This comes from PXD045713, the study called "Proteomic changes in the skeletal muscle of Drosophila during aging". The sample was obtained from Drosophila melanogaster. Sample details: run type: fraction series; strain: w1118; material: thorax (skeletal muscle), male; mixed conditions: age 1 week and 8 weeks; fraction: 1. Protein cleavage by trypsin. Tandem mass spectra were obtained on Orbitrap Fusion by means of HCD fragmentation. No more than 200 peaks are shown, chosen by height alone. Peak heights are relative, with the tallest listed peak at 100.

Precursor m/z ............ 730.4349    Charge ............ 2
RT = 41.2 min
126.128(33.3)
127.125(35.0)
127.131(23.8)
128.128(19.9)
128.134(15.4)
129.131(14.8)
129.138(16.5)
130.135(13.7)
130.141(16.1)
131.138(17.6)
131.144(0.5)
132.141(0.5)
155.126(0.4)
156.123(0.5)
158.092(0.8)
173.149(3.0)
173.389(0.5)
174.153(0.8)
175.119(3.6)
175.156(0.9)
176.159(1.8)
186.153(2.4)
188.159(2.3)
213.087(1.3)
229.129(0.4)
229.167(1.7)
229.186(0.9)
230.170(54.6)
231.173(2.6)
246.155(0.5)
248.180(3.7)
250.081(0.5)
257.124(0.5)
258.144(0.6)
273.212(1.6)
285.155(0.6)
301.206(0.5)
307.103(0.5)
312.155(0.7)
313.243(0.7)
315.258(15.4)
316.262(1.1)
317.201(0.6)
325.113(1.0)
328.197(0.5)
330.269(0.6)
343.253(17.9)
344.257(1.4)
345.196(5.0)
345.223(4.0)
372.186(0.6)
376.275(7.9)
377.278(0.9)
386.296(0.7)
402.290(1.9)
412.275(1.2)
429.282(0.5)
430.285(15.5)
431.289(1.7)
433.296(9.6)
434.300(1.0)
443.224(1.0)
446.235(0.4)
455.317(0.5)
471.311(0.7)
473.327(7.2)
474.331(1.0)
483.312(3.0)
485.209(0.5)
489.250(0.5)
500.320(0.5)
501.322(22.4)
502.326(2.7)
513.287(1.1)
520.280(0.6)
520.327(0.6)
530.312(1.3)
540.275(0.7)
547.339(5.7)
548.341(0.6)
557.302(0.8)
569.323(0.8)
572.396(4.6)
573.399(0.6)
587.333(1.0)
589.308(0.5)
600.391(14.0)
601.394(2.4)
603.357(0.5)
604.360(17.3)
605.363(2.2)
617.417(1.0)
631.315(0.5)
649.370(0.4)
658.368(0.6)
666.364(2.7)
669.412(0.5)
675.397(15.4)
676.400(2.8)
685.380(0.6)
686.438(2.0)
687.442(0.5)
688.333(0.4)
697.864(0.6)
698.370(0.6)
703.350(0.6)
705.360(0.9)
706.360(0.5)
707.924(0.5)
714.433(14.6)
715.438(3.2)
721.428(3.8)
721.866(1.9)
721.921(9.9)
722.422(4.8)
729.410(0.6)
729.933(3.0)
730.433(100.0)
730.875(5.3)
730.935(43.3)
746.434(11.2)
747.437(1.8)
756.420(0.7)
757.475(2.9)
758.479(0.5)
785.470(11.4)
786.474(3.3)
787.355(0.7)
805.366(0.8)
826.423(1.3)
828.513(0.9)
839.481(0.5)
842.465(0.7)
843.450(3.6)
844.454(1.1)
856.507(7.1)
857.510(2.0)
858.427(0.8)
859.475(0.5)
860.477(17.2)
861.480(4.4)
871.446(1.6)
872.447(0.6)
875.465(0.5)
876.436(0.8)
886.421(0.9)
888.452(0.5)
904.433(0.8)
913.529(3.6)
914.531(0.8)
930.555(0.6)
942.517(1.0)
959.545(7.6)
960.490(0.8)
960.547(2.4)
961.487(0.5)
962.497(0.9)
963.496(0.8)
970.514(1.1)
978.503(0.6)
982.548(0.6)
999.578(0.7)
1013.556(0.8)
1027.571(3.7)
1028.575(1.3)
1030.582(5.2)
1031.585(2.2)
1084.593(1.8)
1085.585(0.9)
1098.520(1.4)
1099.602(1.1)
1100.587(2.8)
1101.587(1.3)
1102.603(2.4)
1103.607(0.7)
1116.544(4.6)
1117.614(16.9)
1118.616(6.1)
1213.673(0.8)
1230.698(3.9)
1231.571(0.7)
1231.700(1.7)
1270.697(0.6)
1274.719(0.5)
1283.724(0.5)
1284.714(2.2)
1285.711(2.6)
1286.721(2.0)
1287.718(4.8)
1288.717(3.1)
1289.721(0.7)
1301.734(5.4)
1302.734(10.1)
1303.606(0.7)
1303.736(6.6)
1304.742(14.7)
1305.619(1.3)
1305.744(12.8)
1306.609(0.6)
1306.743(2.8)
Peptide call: (+229.16)-ISAVNAAGNGK(+229.16) (almost certain)
PTMs: a TMT 6/10/11-plex tag on the N-terminus and a TMT 6/10/11-plex tag on K11; Molecular formula: C57[13C]8H112N16[15N]2O19; Calculated monoisotopic mass: 1458.8560 Da; Mass error: -0.5 ppm; Matched intensity: 81%; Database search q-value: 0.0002; Taxon: Drosophila melanogaster; Neutral mass: 1458.855 Da
What each peak is: reporter = 126.128; reporter = 127.125; reporter = 127.131; reporter = 128.128; reporter = 128.134; reporter = 129.131; reporter = 129.138; reporter = 130.135; reporter = 130.141; reporter = 131.138; reporter = 131.144; reporter iso1 = 132.141; intact tag = 230.170; intact tag iso1 = 231.173; internal NAA = 257.124; internal SAV = 258.144; internal AVN = 285.155; a1 = 315.258; a1 iso1 = 316.262; b1 = 343.253; b1 iso1 = 344.257; internal SAVN = 372.186; y1 = 376.275; y1 iso1 = 377.278; a2 = 402.290; b2-H2O = 412.275; b2 = 430.285; b2 iso1 = 431.289; y2 = 433.296; y2 iso1 = 434.300; a3 = 473.327; a3 iso1 = 474.331; b3-H2O = 483.312; b3 = 501.322; b3 iso1 = 502.326; y3-NH3 = 530.312; y3 = 547.339; y3 iso1 = 548.341; a4 = 572.396; a4 iso1 = 573.399; y4-NH3 = 587.333; b4 = 600.391; b4 iso1 = 601.394; y4 = 604.360; y4 iso1 = 605.363; y5-NH3 = 658.368; y5 = 675.397; y5 iso1 = 676.400; a5 = 686.438; a5 iso1 = 687.442; b5 = 714.433; b5 iso1 = 715.438; p-H2O^2 = 721.428; p-NH3^2 = 721.921; p-NH3^2 iso1 = 722.422; p^2 = 730.433; p^2 iso1 = 730.935; y6 = 746.434; y6 iso1 = 747.437; a6 = 757.475; a6 iso1 = 758.479; b6 = 785.470; b6 iso1 = 786.474; a7 = 828.513; b7-NH3 = 839.481; y7-NH3 = 843.450; y7-NH3 iso1 = 844.454; b7 = 856.507; b7 iso1 = 857.510; y7 = 860.477; y7 iso1 = 861.480; b8 = 913.529; b8 iso1 = 914.531; y8-NH3 = 942.517; y8 = 959.545; y8 iso1 = 960.547; a9 = 999.578; y9-NH3 = 1013.556; b9 = 1027.571; b9 iso1 = 1028.575; y9 = 1030.582; y9 iso1 = 1031.585; b10 = 1084.593; y10-H2O = 1099.602; y10-NH3 = 1100.587; y10-NH3 iso1 = 1101.587; y10 = 1117.614; y10 iso1 = 1118.616